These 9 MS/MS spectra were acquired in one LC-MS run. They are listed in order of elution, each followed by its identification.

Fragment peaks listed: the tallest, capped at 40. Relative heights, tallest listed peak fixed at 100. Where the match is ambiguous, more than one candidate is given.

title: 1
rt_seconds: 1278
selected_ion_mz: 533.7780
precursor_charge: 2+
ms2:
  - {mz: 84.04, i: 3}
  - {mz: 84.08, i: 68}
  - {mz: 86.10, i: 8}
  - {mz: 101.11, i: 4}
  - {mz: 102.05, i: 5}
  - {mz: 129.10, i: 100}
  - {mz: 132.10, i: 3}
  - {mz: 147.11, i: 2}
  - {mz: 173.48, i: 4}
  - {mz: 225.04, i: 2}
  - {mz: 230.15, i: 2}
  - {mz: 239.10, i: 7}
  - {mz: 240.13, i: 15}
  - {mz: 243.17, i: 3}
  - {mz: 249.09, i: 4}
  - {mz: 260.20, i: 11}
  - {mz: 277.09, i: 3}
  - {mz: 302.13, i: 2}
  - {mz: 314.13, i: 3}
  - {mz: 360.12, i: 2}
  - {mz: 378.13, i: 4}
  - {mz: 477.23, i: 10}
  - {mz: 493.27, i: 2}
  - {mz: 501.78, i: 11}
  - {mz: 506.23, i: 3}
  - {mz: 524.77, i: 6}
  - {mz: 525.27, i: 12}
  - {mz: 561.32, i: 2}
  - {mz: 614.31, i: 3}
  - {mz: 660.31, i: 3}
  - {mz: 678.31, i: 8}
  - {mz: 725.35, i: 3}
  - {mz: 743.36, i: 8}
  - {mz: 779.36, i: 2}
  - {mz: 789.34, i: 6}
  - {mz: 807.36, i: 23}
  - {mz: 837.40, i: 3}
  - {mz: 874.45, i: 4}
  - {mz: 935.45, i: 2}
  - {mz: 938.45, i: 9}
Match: KTM[+15.9949]ETAEKL (high, 99%)
Elemental formula: C44H79N11O17S | Mass error: +3.6 ppm | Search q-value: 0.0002 | Protein: SURP and G-patch domain-containing protein 2 (SUGP2, Q8IX01) | Taxon: Homo sapiens
Peak annotations: 84.08 is immonium K-17, 807.36 is b7, 525.27 is prec-17^2, 260.20 is y2, 501.78 is prec-64^2, 938.45 is y8, 86.10 is immonium L/I, 743.36 is b7-64, 678.31 is b6, 524.77 is prec-18^2, 789.34 is b7-18, 102.05 is immonium E, 378.13 is int(TM[+15.9949]E), 101.11 is a1, 874.45 is y8-64, 132.10 is y1, 837.40 is y7, 243.17 is y2-17, 84.04 is immonium E-18, 660.31 is b6-18, 614.31 is b6-64, 506.23 is b4, 230.15 is b2, 360.12 is int(TM[+15.9949]E-18), 779.36 is a7, 935.45 is b8, 561.32 is y5, 302.13 is int(ETA)

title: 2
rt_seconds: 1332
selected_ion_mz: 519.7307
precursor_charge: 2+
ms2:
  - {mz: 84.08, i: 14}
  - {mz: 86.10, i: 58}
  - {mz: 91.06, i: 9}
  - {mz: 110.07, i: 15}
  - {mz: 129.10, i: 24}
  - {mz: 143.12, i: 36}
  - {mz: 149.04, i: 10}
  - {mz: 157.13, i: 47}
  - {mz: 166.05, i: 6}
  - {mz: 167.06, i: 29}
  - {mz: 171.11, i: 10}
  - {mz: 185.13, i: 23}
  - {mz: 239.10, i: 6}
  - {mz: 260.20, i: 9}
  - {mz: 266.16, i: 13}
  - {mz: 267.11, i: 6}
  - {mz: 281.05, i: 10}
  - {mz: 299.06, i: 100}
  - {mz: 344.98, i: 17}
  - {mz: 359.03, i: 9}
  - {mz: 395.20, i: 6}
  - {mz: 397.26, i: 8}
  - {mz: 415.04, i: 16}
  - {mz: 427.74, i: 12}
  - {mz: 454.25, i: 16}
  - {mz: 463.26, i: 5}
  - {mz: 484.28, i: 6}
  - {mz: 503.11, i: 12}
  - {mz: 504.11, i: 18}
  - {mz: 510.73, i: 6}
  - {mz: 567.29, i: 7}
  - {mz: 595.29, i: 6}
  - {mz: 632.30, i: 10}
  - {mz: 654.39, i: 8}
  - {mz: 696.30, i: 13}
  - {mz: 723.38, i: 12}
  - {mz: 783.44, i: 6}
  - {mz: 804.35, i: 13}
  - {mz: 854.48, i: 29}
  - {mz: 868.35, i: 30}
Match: GLGDSRTGEM[+15.9949] (fairly high, 90%)
Elemental formula: C39H67N13O18S | Mass error: +2.0 ppm | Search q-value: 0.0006 | Protein: DNA-directed RNA polymerase III subunit RPC4 (POLR3D, P05423) | Taxon: Homo sapiens
Peak annotations: 86.10 is immonium L/I, 143.12 is a2, 868.35 is y8, 696.30 is y6, 804.35 is y8-64, 171.11 is b2, 632.30 is y6-64, 510.73 is prec-18^2, 166.05 is y1
Probable second peptide in the scan: ALAEKEHKL (2+), giving 185.13 is b2, 260.20 is y2, 397.26 is y3, 654.39 is y5, 783.44 is y6, 854.48 is y7

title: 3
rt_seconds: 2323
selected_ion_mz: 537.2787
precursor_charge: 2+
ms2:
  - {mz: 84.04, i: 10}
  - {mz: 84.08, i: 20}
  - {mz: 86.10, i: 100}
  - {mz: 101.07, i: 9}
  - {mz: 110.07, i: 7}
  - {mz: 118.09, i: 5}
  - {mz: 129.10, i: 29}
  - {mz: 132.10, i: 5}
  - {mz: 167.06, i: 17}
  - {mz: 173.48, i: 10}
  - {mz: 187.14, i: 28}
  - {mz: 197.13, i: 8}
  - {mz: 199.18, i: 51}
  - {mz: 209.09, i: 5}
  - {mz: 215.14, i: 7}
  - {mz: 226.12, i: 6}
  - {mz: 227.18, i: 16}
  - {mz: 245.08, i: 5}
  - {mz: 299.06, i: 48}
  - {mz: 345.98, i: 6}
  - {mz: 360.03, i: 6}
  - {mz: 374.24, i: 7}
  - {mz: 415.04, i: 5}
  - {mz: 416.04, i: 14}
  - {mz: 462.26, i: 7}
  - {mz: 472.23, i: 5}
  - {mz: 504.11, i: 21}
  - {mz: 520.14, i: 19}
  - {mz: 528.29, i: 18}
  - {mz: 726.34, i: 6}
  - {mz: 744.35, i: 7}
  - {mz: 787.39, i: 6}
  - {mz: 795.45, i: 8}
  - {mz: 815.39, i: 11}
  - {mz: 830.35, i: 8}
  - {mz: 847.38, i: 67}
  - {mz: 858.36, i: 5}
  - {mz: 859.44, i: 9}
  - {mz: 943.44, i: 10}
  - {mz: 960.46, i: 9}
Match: LIDENDNKI (fairly high, 95%)
Elemental formula: C45H76N12O18 | Mass error: +2.6 ppm | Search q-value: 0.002 | Protein: Isopentenyl-diphosphate Delta-isomerase 1 (IDI1, Q13907) | Taxon: Homo sapiens
Peak annotations: 86.10 is immonium L/I, 847.38 is y7, 199.18 is a2, 84.08 is immonium K-17, 227.18 is b2, 84.04 is immonium E-18, 943.44 is y8-17, 960.46 is y8, 830.35 is y7-17, 374.24 is y3, 132.10 is y1, 245.08 is int(DE)

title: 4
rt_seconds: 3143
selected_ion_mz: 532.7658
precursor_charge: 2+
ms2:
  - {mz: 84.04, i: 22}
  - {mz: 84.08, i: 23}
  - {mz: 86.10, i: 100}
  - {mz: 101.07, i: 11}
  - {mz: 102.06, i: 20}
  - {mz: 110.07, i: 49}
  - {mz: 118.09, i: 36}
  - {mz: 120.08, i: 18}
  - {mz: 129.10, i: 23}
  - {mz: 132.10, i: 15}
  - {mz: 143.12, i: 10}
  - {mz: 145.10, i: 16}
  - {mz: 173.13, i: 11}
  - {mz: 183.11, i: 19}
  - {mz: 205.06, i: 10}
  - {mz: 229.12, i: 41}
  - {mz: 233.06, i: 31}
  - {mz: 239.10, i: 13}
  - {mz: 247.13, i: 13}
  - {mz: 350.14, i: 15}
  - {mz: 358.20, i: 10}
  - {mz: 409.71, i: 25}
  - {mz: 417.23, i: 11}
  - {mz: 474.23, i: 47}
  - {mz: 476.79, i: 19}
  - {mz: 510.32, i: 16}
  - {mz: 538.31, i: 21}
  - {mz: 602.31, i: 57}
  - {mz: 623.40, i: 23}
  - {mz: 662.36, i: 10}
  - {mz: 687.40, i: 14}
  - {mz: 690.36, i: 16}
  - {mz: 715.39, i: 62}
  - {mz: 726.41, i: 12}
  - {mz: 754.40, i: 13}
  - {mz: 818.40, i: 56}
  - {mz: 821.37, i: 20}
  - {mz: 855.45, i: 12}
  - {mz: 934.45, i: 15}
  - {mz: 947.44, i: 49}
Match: RM[+15.9949]IGQICEV (high, 99%)
Elemental formula: C43H77N13O14S2 | Mass error: +1.5 ppm | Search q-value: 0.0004 | Protein: Tuberin (TSC2, P49815) | Taxon: Homo sapiens
Peak annotations: 86.10 is immonium L/I, 715.39 is b6, 602.31 is b5, 818.40 is b7, 947.44 is b8, 474.23 is b8^2, 229.12 is y2-18, 118.09 is y1, 233.06 is int(CE), 409.71 is b7^2, 84.04 is immonium E-18, 538.31 is b5-64, 102.06 is immonium E, 350.14 is y3, 687.40 is a6, 247.13 is y2, 754.40 is b7-64, 417.23 is b3, 101.07 is immonium Q, 358.20 is b6^2, 205.06 is int(CE-28)

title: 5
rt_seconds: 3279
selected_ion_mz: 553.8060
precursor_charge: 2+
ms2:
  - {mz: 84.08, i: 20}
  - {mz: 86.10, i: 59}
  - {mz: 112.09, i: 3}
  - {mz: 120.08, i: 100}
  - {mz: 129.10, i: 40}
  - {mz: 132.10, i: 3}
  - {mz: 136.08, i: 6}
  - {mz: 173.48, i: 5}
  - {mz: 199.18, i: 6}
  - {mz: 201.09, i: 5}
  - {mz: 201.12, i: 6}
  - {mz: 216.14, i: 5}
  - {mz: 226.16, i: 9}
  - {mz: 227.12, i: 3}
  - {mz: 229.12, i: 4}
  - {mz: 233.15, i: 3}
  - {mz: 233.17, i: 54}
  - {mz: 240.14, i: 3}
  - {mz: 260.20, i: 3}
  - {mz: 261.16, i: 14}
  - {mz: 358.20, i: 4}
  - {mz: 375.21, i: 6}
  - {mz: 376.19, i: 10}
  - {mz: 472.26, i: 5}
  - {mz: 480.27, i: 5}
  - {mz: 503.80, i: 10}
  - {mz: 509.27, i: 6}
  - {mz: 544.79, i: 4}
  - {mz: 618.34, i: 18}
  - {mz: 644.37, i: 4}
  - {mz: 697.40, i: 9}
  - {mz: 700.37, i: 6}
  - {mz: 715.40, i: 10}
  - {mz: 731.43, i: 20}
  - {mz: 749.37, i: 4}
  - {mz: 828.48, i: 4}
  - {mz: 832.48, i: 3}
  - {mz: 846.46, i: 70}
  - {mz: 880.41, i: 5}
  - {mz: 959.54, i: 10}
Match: FLDISRPKM (high, 99%)
Elemental formula: C50H83N13O13S | Mass error: +1.8 ppm | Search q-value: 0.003 | Protein: DNA damage-binding protein 1 (DDB1, Q16531) | Taxon: Homo sapiens
Peak annotations: 120.08 is immonium F, 846.46 is y7, 86.10 is immonium L/I, 233.17 is a2, 731.43 is y6, 84.08 is immonium K-17, 618.34 is y5, 261.16 is b2, 376.19 is b3, 959.54 is y8, 226.16 is int(PK), 201.12 is int(IS), 375.21 is y3, 472.26 is int(DISR), 480.27 is y8^2, 229.12 is int(LD), 112.09 is immonium R-17

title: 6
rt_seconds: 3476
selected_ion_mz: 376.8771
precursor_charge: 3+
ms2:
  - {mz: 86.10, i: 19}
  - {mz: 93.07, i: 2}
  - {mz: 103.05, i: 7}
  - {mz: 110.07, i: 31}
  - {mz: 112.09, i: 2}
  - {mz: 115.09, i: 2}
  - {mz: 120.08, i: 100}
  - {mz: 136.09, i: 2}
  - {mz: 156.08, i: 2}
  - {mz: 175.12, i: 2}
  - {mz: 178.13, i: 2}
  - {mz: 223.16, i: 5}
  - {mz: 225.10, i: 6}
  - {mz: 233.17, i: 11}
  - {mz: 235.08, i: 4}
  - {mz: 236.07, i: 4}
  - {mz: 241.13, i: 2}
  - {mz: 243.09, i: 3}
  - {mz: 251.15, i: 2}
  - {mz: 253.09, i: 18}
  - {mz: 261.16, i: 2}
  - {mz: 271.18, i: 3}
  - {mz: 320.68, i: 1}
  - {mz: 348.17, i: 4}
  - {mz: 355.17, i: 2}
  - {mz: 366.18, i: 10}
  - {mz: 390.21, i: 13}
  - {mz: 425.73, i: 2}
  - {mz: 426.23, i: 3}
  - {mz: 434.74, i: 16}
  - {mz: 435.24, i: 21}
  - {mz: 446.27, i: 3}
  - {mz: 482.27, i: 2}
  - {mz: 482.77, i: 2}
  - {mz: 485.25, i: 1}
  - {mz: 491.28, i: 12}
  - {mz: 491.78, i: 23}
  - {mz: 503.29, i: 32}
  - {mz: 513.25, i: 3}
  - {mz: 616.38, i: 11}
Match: FLDHIGGTRL (high, 99%)
Elemental formula: C51H81N15O14 | Mass error: +0.6 ppm | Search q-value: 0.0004 | Protein: Protein yippee-like 5 (YPEL5, P62699) | Taxon: Homo sapiens
Peak annotations: 120.08 is immonium F, 503.29 is y5, 110.07 is immonium H, 86.10 is immonium L/I, 253.09 is int(DH), 434.74 is y8^2, 491.28 is y9^2, 616.38 is y6, 233.17 is a2, 366.18 is int(LDH), 225.10 is int(DH-28), 223.16 is int(HI-28), 271.18 is y2-17, 513.25 is b4, 446.27 is y4, 425.73 is y8-18^2, 261.16 is b2, 112.09 is immonium R-17, 251.15 is int(HI), 482.27 is y9-18^2, 485.25 is a4

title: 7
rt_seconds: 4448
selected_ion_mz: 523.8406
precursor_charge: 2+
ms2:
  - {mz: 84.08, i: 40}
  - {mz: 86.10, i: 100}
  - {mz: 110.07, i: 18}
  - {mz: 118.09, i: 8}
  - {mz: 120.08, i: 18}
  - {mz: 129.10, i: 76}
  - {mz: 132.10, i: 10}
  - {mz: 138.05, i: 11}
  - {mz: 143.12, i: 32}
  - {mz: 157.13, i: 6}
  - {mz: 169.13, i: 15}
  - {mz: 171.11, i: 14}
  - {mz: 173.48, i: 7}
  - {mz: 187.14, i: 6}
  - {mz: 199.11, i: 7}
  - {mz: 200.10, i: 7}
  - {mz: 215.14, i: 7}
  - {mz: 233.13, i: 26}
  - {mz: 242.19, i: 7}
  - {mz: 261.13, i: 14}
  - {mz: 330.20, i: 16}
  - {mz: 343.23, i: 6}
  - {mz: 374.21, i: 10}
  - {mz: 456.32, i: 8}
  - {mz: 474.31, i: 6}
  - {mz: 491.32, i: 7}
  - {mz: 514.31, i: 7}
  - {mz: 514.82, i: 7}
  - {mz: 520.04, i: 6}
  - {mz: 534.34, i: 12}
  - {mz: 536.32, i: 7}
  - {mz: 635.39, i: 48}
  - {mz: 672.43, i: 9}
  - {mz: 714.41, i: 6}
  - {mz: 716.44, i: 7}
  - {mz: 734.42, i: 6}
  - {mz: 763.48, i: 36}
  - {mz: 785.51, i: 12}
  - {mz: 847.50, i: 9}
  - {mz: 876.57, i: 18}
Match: GLLKTLRFV (high, 99%)
Elemental formula: C50H87N13O11 | Mass error: +1.8 ppm | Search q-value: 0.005 | Protein: Nuclear receptor subfamily 0 group B member 1 (NR0B1, P51843) | Taxon: Homo sapiens
Peak annotations: 86.10 is immonium L/I, 635.39 is y5, 84.08 is immonium K-17, 763.48 is y6, 143.12 is a2, 876.57 is y7, 120.08 is immonium F, 171.11 is b2, 534.34 is y4, 118.09 is y1, 456.32 is int(LLKT), 242.19 is int(LK), 215.14 is int(TL), 187.14 is int(TL-28), 343.23 is int(LKT)
Probable second peptide in the scan: M[+15.9949]LLTKLPTI (2+), giving 132.10 is y1, 261.13 is b2, 330.20 is y3, 374.21 is b3, 672.43 is y6, 716.44 is b6, 785.51 is y7

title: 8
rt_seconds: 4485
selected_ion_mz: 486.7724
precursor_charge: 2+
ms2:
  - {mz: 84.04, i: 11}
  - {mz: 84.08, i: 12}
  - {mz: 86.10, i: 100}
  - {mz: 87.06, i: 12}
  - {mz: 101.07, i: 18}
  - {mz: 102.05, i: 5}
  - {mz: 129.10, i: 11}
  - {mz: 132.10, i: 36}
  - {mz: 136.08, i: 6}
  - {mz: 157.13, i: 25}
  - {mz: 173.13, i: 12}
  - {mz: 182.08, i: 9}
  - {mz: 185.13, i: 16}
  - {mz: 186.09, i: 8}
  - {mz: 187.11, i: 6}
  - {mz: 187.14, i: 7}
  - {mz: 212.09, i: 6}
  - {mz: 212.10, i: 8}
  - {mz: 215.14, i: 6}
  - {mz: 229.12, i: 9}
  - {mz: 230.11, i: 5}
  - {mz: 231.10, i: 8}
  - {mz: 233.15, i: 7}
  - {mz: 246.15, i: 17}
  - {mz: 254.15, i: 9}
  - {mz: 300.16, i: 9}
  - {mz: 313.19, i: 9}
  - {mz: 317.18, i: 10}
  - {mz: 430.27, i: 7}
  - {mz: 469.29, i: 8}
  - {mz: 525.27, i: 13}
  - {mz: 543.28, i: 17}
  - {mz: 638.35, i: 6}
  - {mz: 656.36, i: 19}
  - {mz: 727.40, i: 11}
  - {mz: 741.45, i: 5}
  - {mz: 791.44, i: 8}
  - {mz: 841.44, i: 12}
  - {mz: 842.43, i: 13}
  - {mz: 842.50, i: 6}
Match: ALQTEIANL (high, 99%)
Elemental formula: C42H73N11O15 | Mass error: +1.5 ppm | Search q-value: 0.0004 | Protein: Protein c-Fos (FOS, P01100) | Taxon: Homo sapiens
Peak annotations: 86.10 is immonium L/I, 132.10 is y1, 157.13 is a2, 656.36 is b6, 101.07 is immonium Q, 543.28 is b5, 246.15 is y2, 185.13 is b2, 525.27 is b5-18, 841.44 is b8, 87.06 is immonium N, 84.04 is immonium E-18, 727.40 is b7, 317.18 is y3, 229.12 is y2-17, 313.19 is b3, 300.16 is y3-17, 186.09 is int(AN), 231.10 is int(TE), 212.10 is int(QT-18), 430.27 is y4, 638.35 is b6-18, 102.05 is immonium E, 230.11 is int(QT)

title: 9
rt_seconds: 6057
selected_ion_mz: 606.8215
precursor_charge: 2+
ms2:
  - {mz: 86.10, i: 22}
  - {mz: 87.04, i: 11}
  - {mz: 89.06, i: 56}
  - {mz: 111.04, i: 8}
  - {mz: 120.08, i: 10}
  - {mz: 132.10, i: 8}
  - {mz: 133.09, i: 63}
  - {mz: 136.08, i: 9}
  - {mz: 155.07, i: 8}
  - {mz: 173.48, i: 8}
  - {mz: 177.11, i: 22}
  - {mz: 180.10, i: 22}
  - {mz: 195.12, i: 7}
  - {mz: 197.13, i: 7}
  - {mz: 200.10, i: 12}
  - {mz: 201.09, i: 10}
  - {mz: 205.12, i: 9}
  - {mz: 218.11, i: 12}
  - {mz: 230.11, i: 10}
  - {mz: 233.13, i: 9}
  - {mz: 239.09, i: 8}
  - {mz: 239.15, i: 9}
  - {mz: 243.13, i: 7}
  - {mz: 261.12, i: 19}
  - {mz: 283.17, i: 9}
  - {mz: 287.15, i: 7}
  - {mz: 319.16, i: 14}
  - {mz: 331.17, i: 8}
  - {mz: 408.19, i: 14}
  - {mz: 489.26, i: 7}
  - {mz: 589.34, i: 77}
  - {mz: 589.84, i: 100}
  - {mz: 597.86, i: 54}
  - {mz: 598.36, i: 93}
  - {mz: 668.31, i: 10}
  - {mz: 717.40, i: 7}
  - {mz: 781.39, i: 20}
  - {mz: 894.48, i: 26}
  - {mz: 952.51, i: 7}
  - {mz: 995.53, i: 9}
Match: LM[+15.9949]PYFLLTQA (high, 99%)
Elemental formula: C58H89N11O15S | Mass error: +2.0 ppm | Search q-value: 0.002 | Protein: 26S proteasome non-ATPase regulatory subunit 3 (PSMD3, O43242) | Taxon: Homo sapiens
Peak annotations: 894.48 is b7, 86.10 is immonium L/I, 781.39 is b6, 261.12 is b2, 408.19 is int(PYF), 319.16 is y3, 200.10 is y2-18, 218.11 is y2, 120.08 is immonium F, 668.31 is b5, 201.09 is y2-17, 995.53 is b8, 233.13 is a2, 136.08 is immonium Y, 717.40 is b6-64, 197.13 is b2-64, 952.51 is y8

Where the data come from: The sample was sourced from Homo sapiens. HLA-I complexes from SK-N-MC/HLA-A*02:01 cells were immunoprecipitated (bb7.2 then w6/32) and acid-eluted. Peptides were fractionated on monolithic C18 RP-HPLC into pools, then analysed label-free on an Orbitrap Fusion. The sample: run type: fraction series; strain: SK-N-MC expressing HLA-A*02:01; material: cells; health: Ewing sarcoma; treatment: interferon gamma; dose: 100 IU/mL; time: 24 h; extract: HLA class I peptides (bb7.2 immunoprecipitation); fraction: 1. Data were acquired on peptides that had not been treated with a protease. Spectra from Orbitrap Fusion, fragmentation method HCD.